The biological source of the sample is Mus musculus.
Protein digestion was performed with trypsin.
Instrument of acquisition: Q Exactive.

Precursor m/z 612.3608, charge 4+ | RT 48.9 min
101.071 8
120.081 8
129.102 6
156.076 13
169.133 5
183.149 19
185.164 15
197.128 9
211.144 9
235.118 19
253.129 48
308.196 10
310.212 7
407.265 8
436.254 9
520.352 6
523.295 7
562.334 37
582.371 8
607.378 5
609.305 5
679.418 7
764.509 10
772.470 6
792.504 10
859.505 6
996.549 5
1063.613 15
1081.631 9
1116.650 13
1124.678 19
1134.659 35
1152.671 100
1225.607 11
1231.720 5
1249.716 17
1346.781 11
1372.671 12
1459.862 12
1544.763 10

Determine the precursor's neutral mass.
The value is 2445.414 Da, the product of (m/z − 1.00728) and 4.

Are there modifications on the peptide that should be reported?
Negative.

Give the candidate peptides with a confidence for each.
- SKRPIPISTTAPPIQSPLPVIPH: near certain, 99%

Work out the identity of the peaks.
101.071 [immonium Q]; 156.076 [y1]; 169.133 [int(PV-CO)]; 183.149 [int(PI-CO)]; 197.128 [int(PV)]; 211.144 [int(PI)]; 235.118 [y2-H2O]; 253.129 [y2]; 308.196 [int(PIP)]; 310.212 [int(LPV)]; 407.265 [int(PLPV)]; 436.254 [int(PPIQ)]; 520.352 [int(PLPVI)]; 562.334 [y5]; 582.371 [b5]; 679.418 [b6]; 764.509 [a7]; 772.470 [y7]; 792.504 [b7]; 859.505 [y8]; 1081.631 [b10]; 1124.678 [a11]; 1134.659 [b11-H2O]; 1152.671 [b11]; 1231.720 [b12-H2O]; 1249.716 [b12]; 1346.781 [b13]; 1459.862 [b14]

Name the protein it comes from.
LIM domain-binding protein 3 (Ldb3, Q9JKS4), residues 83 to 105.

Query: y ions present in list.
y1, y2, y5, y7 and y8.

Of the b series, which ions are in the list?
b5, b6, b7, b10, b11, b12, b13 and b14.

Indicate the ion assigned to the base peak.
The peak at m/z 1152.671 is the ion b11, which here means the first 11 residues (SKRPIPISTTA), charge 1+.